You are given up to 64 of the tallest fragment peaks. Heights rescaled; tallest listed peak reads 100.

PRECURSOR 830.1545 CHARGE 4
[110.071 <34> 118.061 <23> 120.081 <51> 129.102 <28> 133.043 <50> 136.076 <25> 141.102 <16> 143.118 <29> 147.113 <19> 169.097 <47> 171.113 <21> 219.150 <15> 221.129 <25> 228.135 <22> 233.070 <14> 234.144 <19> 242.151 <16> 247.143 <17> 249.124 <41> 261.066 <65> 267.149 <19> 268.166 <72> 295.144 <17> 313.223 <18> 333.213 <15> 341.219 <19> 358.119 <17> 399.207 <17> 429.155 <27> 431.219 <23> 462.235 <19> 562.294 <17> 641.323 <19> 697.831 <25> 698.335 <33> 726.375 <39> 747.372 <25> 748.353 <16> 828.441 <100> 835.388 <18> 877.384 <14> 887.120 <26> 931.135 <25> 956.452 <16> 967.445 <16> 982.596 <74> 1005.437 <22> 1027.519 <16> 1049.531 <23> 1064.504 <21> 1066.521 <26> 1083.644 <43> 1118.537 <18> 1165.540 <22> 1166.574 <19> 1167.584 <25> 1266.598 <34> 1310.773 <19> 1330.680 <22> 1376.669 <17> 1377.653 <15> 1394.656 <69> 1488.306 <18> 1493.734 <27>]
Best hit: (carb)-GC(cam)PAVMPIDHVYGTLGIVGATTTQHYSDVSK
Confidence in the match: high
Modifications: carbamylation on the N-terminus and carbamidomethylation on C2
Mass error: +1.0 ppm
Intensity explained: 47%
Bonds covered: 16 of 30
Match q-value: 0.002
Protein: Periostin (Postn, Q62009)
Measured neutral mass: 3316.589 Da
Residues the ladder does not order: G1-C2, V5-M6, P7-D9, H10-V11, Y12-I17, G19-A20, T23-Q24, Y26-D28
Ion assignments:
* 110.071 = imm(H)
* 129.102 = y1-H2O
* 133.043 = imm(C(cam))
* 136.076 = imm(Y)
* 147.113 = y1
* 228.135 = internal-VGA
* 233.070 = a2
* 234.144 = y2
* 261.066 = b2
* 268.166 = internal-PAV
* 333.213 = y3
* 341.219 = internal-IVGA
* 358.119 = b3
* 399.207 = internal-PAVM
* 429.155 = b4
* 431.219 = y4-NH3
* 697.831 = y13(2+)
* 698.335 = y6
* 747.372 = y14(2+)
* 835.388 = y7
* 887.120 = y25(3+)
* 1049.531 = y20(2+)
* 1064.504 = y9
* 1118.537 = b22-H2O(2+)
* 1165.540 = y10
* 1167.584 = y22(2+)
* 1266.598 = y11
* 1394.656 = y13
* 1493.734 = y14

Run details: The analysed material came from Mus musculus. Sample details: material: extracellular matrix deposited by neonatal dermal fibroblasts; genotype: wild type; extract: decellularized matrix, urea solubilized, deglycosylated, Lys-C/trypsin digest. Enzyme used for proteolysis: trypsin. The data come from LTQ Orbitrap Velos.